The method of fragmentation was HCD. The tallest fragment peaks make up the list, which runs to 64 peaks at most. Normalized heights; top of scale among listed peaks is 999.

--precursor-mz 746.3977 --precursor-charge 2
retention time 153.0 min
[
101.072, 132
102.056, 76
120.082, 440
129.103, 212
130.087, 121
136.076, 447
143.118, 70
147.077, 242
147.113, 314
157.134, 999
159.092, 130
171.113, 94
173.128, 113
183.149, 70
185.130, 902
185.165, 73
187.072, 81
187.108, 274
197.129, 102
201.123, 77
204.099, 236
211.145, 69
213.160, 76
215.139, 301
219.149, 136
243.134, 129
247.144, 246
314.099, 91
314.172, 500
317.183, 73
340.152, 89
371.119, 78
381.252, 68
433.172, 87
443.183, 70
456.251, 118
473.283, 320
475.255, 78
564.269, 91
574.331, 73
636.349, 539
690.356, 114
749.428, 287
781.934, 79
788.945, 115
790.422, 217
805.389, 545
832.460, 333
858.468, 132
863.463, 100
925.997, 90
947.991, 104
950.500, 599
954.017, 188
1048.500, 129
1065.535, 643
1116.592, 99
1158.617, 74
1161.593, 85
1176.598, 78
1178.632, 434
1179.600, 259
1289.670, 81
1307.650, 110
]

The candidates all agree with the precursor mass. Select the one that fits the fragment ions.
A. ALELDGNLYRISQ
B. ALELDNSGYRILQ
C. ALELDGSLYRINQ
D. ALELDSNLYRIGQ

Answer: D
Matched fragment ions of the b and y series: 7 for A, 8 for B, 7 for C and 13 for D.

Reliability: almost certain
Labelled peaks: 147.08: y(1); 204.10: y(2); 317.18: y(3); 473.28: y(4); 636.35: y(5); 749.43: y(6); 863.46: y(7); 950.50: y(8); 1065.54: y(9); 1178.63: y(10); 1307.65: y(11); 185.13: b(2); 314.17: b(3); 187.07: y(2)-17; 456.25: y(4)-17; 1048.50: y(9)-17; 1161.59: y(10)-17; 1289.67: y(11)-18; 157.13: a(2); 143.12: internal IG-28; 171.11: internal IG; 215.14: internal LE-28; 243.13: internal LE; 101.07: Q immonium; 102.06: E immonium; 136.08: Y immonium